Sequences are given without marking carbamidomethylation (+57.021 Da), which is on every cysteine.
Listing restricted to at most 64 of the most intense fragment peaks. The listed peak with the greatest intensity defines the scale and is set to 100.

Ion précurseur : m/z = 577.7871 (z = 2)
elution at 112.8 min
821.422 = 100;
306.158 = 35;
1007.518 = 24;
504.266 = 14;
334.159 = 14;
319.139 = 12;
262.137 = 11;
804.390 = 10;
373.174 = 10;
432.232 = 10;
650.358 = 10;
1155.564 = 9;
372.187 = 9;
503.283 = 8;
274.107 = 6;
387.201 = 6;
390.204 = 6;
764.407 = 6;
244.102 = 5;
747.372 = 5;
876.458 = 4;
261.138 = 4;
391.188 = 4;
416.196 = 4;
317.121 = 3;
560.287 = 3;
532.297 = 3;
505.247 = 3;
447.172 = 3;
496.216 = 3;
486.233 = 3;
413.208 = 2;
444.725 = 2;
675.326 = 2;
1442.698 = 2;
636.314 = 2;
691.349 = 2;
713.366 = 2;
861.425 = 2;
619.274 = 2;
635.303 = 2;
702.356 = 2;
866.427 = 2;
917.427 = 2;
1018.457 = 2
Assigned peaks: 262.137 y2, 390.204 y3, 503.283 y4, 650.358 y5, 764.407 y6, 821.422 y7, 1007.518 y8, 504.266 y8++, 334.159 b2, 391.188 b3, 372.187 y3-H2O, 373.174 y3-NH3, 804.390 y7-NH3, 747.372 b6-H2O, 306.158 a2, 432.232 int(GNFL)
Top hit: FWGNFLQDK - 99%
Modified residues: none
Chemical formula: C56H75N13O14
Monoisotopic mass: 1153.5556 Da
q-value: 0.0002
Protein: NADH dehydrogenase [ubiquinone] 1 beta subcomplex subunit 6 (XELAEV_18009982mg, A0A974DTB2)
Location: 46-54
Taxon: Xenopus laevis
Order not shown by the fragments: D8-K9

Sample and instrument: Derived from Xenopus laevis. Sample conditions: material: chromatin immunoprecipitate from sperm nuclei replicated in egg extract; extract: formaldehyde cross-linked chromatin immunoprecipitation, in-gel tryptic digest. Peptides were generated by digestion with trypsin. Instrument of acquisition: TripleTOF 4600.